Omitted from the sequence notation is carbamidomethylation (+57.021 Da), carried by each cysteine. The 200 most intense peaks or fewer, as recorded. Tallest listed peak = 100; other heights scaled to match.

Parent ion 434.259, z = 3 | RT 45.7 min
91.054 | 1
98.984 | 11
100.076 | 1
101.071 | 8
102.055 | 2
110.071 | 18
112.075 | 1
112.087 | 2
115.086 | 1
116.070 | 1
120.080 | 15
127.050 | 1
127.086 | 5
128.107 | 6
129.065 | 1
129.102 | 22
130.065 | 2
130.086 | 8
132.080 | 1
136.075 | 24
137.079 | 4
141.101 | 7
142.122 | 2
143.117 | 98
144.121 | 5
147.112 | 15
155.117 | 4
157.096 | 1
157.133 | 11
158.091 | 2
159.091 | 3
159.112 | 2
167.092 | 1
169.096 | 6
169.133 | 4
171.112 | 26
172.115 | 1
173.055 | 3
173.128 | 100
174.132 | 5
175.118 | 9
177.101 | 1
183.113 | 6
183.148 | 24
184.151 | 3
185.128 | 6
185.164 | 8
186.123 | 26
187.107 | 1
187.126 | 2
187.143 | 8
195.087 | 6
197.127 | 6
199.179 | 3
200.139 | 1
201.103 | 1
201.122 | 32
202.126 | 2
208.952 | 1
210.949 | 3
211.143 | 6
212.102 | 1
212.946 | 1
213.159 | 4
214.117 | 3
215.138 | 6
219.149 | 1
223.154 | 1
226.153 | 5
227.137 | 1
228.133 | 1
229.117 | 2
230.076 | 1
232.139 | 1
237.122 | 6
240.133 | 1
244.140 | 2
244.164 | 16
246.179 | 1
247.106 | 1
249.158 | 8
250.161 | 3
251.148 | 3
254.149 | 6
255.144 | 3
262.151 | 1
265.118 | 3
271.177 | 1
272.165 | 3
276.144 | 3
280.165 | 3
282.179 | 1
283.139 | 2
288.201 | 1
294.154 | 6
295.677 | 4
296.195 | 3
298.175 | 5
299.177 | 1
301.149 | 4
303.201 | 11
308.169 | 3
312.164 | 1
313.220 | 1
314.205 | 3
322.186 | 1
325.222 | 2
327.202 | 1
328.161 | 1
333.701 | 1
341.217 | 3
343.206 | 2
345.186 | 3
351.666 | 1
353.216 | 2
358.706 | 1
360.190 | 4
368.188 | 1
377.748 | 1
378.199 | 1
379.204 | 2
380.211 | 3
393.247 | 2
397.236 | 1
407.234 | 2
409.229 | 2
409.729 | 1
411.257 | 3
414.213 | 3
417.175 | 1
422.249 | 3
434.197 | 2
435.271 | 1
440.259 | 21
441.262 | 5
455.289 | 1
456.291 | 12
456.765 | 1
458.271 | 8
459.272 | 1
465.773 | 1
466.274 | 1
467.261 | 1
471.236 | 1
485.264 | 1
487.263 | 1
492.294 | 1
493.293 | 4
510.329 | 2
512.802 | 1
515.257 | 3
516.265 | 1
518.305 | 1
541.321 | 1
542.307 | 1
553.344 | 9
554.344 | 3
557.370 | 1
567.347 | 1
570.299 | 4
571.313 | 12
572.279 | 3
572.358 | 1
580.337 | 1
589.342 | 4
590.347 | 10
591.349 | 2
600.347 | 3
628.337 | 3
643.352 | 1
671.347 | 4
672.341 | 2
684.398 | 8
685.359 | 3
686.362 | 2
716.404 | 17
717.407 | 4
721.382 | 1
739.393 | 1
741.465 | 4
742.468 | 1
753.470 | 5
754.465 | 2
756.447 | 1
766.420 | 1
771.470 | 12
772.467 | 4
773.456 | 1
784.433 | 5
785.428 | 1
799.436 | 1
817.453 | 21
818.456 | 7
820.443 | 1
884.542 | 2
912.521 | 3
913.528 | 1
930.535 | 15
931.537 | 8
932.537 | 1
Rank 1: AVTVLTYLHGVK
Confidence in the match: 99%
Lower-ranked matches: nothing close
PTMs: none
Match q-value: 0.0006
Species: Phaeodactylum tricornutum
Measured neutral mass: 1299.755 Da
Order not shown by the fragments: A1-V2, T3-V4
Marked peaks: immonium H at 110.071 | y1-H2O at 129.102 | y1-NH3 at 130.086 | immonium Y at 136.075 | immonium Y+i at 137.079 | a2 at 143.117 | a2+i at 144.121 | y1 at 147.112 | b2 at 171.112 | b2+i at 172.115 | a3 at 244.164 | y2 at 246.179 | b3-H2O at 254.149 | HGV internal at 294.154 | TVL-H2O internal at 296.195 | y3 at 303.201 | LHG internal at 308.169 | TVL internal at 314.205 | b4-H2O at 353.216 | y6^2 at 358.706 | LTY-H2O internal at 360.190 | LTY internal at 378.199 | y7^2 at 409.229 | y7^2+i at 409.729 | YLH internal at 414.213 | y4-H2O at 422.249 | y4 at 440.259 | y4+i at 441.262 | y8-H2O^2 at 456.765 | y8^2 at 465.773 | YLHG internal at 471.236 | TYLH internal at 515.257 | TYLH internal+i at 516.265 | y5 at 553.344 | y5+i at 554.344 | b6-H2O at 567.347 | y6 at 716.404 | y6+i at 717.407 | y7-H2O at 799.436 | y7 at 817.453 | y7+i at 818.456 | y8-H2O at 912.521 | y8-H2O+i at 913.528 | y8 at 930.535 | y8+i at 931.537 | y8+2i at 932.537

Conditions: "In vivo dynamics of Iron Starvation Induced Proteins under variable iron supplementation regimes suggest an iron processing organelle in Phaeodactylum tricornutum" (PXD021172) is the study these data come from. The sample analysed here came from Phaeodactylum tricornutum. Sample conditions: material: cells. For digestion, trypsin was used. Spectra were acquired on Q Exactive Plus.